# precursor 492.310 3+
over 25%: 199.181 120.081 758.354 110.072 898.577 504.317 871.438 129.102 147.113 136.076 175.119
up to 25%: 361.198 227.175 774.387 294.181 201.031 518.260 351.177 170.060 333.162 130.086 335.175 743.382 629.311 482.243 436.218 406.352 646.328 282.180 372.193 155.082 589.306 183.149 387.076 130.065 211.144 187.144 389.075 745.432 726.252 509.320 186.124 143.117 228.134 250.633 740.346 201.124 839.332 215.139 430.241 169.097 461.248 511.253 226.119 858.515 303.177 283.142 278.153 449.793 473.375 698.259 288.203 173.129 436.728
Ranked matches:
#1 LINVHPALLPLFK [99%]
Modifications: none
Cleavages seen: 7 of 12
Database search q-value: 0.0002
Peak labels: y1 (147.113) | y2 (294.181) | y4 (504.317) | y8 (898.577) | y8++ (449.793) | b2 (227.175) | b7 (745.432) | b8 (858.515) | y1-H2O (129.102) | y1-NH3 (130.086) | a2 (199.181) | int(PAL) (282.180) | int(NVH) (351.177) | imm(H) (110.072) | imm(F) (120.081)
Probable second peptide in the scan: ILEFFGMK, 2+, precursor 492.77. Ions: y2 (278.153) | y3 (335.175) | y4 (482.243) | y5 (629.311) | y6 (758.354) | y7 (871.438)

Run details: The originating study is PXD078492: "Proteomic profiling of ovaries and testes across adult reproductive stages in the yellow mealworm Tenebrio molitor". In terms of species, the sample is from Tenebrio molitor. The protein sample was treated with trypsin for digestion. The fragmentation method was HCD, and the measurements were made on Q Exactive HF.